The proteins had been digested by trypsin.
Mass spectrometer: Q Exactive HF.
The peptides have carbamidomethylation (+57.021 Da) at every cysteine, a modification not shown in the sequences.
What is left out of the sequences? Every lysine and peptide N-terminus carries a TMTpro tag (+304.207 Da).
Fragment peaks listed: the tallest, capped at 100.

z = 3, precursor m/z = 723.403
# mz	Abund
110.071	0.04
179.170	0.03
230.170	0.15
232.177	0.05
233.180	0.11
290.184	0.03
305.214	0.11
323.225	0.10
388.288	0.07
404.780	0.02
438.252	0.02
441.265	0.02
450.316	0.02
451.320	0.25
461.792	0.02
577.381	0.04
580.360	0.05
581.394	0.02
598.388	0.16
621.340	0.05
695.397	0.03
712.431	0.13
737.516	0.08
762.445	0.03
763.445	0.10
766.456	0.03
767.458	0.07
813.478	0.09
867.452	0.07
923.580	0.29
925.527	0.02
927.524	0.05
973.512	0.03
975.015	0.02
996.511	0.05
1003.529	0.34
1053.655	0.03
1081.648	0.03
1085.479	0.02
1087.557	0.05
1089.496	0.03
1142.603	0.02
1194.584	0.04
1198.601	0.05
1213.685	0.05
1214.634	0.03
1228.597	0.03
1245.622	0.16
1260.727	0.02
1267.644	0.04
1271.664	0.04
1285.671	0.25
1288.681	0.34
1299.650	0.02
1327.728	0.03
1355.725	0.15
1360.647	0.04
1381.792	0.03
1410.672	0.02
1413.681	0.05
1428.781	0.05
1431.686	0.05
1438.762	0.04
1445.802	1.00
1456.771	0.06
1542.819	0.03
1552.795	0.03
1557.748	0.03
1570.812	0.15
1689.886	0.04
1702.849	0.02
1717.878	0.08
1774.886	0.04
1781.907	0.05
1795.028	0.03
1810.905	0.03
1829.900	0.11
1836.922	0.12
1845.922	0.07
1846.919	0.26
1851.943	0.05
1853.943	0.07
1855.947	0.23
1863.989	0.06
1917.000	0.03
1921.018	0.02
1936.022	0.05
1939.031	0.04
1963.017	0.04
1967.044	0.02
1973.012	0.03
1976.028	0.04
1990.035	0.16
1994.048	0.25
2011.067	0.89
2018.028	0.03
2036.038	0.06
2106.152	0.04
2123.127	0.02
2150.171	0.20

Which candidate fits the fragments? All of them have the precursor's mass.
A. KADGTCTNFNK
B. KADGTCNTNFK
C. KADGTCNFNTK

B: KADGTCNTNFK. Counting the matched b and y ions gives 14 for A, 18 for B and 14 for C.

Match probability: 0.99
Annotated peaks:
| m/z | ion |
|---|---|
| 305.21 | cleaved tag |
| 404.78 | b2^2 |
| 451.32 | y1 |
| 598.39 | y2 |
| 621.34 | b6^2 |
| 712.43 | y3 |
| 737.52 | b1 |
| 813.48 | y4 |
| 923.58 | b3 |
| 927.52 | y5 |
| 1053.66 | a5 |
| 1081.65 | b5 |
| 1087.56 | y6 |
| 1228.60 | y8-NH3 |
| 1245.62 | y8 |
| 1327.73 | a7 |
| 1355.73 | b7 |
| 1360.65 | y9 |
| 1413.68 | y10-H2O |
| 1428.78 | a8 |
| 1431.69 | y10 |
| 1438.76 | b8-H2O |
| 1456.77 | b8 |
| 1542.82 | a9 |
| 1552.80 | b9-H2O |
| 1570.81 | b9 |
| 1689.89 | a10 |
| 1717.88 | b10 |